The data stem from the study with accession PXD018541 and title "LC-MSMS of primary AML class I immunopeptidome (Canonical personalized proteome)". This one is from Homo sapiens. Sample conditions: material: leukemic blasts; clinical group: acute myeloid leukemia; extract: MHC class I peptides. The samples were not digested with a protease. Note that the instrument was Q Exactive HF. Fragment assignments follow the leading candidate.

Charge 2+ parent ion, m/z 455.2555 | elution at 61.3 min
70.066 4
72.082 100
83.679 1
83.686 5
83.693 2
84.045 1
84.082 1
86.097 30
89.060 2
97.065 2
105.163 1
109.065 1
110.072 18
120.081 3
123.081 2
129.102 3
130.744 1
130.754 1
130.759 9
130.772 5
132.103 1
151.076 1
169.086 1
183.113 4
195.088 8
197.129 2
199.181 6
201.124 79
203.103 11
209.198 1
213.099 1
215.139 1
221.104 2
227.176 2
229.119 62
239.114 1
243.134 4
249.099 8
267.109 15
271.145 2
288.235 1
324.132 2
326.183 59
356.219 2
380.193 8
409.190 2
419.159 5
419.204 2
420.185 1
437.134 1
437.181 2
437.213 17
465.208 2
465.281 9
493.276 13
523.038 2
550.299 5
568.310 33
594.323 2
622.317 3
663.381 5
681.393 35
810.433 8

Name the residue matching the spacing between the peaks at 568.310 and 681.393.
Delta = 113.083; match: leucine or isoleucine (L/I) (residue mass 113.084).

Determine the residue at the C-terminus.
L/I = leucine or isoleucine.

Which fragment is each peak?
132.10 y1 +L, 326.18 y3 +HG, 568.31 y5 +IE, 681.39 y6 +I, 810.43 y7 +E, 229.12 b2 +VE, 437.21 y4-H2O, 550.30 y5-H2O, 663.38 y6-H2O, 201.12 a2, 195.09 internal HG, 199.18 internal II-CO, 215.14 internal EI-CO, 227.18 internal II, 239.11 internal EH-CO, 243.13 internal EI, 249.10 internal EH-H2O, 267.11 internal EH, 324.13 internal EHG, 356.22 internal EII, 380.19 internal IEH, 493.28 internal IIEH, 72.08 V immonium, 84.05 E-H2O immonium, 86.10 L/I immonium, 110.07 H immonium

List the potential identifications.
VEIIEHGL
Certainty: near certain

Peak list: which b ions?
b2.

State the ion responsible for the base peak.
Assignment for m/z 72.082: V immonium, i.e. the immonium ion of valine.

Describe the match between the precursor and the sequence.
Referenced to the computed m/z of 455.2556, the error is -0.3 ppm.